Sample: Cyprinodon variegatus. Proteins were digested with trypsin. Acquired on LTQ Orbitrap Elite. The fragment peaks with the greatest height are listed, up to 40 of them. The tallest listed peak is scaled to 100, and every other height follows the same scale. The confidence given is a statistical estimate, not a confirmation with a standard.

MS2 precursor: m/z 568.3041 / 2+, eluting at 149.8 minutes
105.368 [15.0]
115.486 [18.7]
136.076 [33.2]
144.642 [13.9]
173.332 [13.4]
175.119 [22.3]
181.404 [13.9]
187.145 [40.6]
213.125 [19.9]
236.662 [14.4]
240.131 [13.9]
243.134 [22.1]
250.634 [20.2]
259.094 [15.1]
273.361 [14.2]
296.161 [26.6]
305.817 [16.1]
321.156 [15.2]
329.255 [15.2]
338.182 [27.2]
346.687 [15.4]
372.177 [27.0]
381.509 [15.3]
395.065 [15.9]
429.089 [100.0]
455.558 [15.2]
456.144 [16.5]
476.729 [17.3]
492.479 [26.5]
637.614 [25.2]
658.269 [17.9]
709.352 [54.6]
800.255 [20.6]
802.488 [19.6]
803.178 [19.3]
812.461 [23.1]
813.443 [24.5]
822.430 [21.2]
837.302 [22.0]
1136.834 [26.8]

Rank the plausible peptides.
[+42.0106]-AVTIEELYR, probability 0.99

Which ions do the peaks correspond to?
imm(Y) at 136.076; y1 at 175.119; b2 at 213.125; b3-18 at 296.161; y2-17 at 321.156; y2 at 338.182; IEE internal at 372.177; y5 at 709.352; y6 at 822.430